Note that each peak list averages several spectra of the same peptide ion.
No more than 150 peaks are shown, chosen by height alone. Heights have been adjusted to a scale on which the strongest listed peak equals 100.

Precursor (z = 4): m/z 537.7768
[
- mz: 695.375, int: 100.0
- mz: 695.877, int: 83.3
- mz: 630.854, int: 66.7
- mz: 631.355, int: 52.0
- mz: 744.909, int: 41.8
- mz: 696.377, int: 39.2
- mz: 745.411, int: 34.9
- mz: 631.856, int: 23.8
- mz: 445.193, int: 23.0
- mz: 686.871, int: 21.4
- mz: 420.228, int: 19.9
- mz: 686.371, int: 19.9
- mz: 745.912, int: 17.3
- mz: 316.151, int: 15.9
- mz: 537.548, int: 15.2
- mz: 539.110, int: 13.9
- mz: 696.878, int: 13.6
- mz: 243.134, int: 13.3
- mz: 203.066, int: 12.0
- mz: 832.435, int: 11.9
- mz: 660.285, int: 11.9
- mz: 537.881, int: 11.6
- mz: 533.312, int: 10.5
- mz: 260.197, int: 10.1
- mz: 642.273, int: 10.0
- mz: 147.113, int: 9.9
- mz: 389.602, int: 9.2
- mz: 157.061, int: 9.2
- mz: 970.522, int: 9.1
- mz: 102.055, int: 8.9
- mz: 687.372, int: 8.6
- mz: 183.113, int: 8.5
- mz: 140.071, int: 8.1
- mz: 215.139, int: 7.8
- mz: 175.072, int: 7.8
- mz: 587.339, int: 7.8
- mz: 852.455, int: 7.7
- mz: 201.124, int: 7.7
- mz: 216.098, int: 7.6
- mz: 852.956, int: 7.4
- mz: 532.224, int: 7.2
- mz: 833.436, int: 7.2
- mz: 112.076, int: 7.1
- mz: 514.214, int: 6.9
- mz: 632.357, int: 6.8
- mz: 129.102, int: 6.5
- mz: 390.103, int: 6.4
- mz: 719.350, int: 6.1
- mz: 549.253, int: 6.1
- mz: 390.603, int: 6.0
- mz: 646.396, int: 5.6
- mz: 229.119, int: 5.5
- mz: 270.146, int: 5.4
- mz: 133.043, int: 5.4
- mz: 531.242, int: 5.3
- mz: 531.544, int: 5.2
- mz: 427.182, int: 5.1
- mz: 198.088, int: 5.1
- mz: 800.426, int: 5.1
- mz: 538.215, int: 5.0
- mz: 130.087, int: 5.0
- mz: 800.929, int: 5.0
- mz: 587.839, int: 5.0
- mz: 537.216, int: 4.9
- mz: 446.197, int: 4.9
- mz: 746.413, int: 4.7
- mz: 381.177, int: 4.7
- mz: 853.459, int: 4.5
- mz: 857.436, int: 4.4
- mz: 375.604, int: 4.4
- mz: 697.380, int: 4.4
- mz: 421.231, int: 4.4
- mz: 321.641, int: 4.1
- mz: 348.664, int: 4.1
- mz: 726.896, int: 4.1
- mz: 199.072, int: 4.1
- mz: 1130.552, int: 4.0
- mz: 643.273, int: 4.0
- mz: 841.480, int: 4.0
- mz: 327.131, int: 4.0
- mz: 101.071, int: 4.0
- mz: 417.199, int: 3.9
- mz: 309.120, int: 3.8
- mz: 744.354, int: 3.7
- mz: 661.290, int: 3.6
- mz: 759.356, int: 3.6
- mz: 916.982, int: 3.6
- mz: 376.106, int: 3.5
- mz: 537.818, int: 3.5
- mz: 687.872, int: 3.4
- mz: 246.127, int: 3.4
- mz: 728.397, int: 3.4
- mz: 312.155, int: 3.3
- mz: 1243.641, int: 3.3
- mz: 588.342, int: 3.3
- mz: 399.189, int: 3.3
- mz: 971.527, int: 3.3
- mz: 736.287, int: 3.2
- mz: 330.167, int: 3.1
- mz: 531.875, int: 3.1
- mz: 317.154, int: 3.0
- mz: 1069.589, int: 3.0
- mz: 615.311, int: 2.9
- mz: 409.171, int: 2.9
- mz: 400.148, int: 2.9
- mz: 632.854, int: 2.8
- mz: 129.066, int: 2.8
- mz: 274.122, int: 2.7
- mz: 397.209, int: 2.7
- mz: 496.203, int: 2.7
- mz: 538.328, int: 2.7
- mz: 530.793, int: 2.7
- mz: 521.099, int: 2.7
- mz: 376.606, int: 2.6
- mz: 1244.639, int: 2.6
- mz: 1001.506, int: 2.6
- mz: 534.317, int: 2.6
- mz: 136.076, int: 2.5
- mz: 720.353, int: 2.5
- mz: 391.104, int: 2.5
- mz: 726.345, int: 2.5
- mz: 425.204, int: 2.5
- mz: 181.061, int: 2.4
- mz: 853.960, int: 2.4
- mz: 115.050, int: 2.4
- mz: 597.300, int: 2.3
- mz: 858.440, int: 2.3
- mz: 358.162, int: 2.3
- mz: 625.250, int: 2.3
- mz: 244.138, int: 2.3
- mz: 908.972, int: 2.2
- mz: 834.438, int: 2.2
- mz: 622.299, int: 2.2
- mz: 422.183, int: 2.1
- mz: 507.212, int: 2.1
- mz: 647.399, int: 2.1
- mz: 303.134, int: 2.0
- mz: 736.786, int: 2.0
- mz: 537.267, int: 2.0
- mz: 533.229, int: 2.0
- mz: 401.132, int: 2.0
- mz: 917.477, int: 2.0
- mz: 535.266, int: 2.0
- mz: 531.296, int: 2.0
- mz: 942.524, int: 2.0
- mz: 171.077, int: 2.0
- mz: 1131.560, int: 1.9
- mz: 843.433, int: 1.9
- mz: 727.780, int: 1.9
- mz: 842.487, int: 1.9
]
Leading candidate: SDLESQVESLREELIC(cam)LK 99%
PTMs: carbamidomethylation on C16
Molecular formula: C90H154N24O34S
Monoisotopic mass: 2147.0780 Da
Matched intensity: 73%
Backbone bonds with an ion: 14 of 17
Order taken from the database: S1-D2, R11-E13
Annotated peaks:
- 147.11: y1 +K
- 260.20: y2 +L
- 420.23: y3 +C(cam)
- 533.31: y4 +I
- 646.40: y5 +L
- 530.79: y8²⁺ +REE
- 587.34: y9²⁺ +L
- 630.85: y10²⁺ +S
- 695.38: y11²⁺ +E
- 744.91: y12²⁺ +V
- 852.46: y14²⁺ +SQ
- 916.98: y15²⁺ +E
- 203.07: b2 +SD
- 316.15: b3 +L
- 445.19: b4 +E
- 532.22: b5 +S
- 660.29: b6 +Q
- 759.36: b7 +V
- 129.10: y1-H2O
- 130.09: y1-NH3
- 686.37: y11-H2O²⁺
- 800.43: y13-NH3²⁺
- 427.18: b4-H2O
- 514.21: b5-H2O
- 642.27: b6-H2O
- 175.07: a2
- 417.20: a4
- 183.11: SL-H2O internal
- 198.09: SQ-H2O internal
- 201.12: SL internal
- 215.14: LE-CO internal
- 216.10: SQ internal
- 229.12: DL internal
- 243.13: LE internal
- 246.13: IC(cam)-CO internal
- 274.12: IC(cam) internal
- 312.16: LES-H2O internal
- 330.17: LES internal
- 358.16: DLE internal
- 101.07: Q immonium
- 102.06: E immonium
- 133.04: C(cam) immonium
- 244.14: LE internal+i
- 317.15: b3+i
- 421.23: y3+i
- 446.20: b4+i
- 531.30: y8²⁺+i
- 533.23: b5+i
- 534.32: y4+i
- 587.84: y9²⁺+i
- 588.34: y9²⁺+2i
- 631.36: y10²⁺+i
- 631.86: y10²⁺+2i
- 632.36: y10²⁺+3i
- 643.27: b6-H2O+i
- 647.40: y5+i
- 661.29: b6+i
- 686.87: y11-H2O²⁺+i
- 687.37: y11-H2O²⁺+2i
- 687.87: y11-H2O²⁺+3i
- 695.88: y11²⁺+i
- 696.38: y11²⁺+2i
- 696.88: y11²⁺+3i
- 745.41: y12²⁺+i
- 745.91: y12²⁺+2i
- 746.41: y12²⁺+3i
- 800.93: y13-NH3²⁺+i
- 852.96: y14²⁺+i
- 853.46: y14²⁺+2i
- 853.96: y14²⁺+3i
- 917.48: y15²⁺+i

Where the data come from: The sample was obtained from Homo sapiens. The fragments were produced by HCD.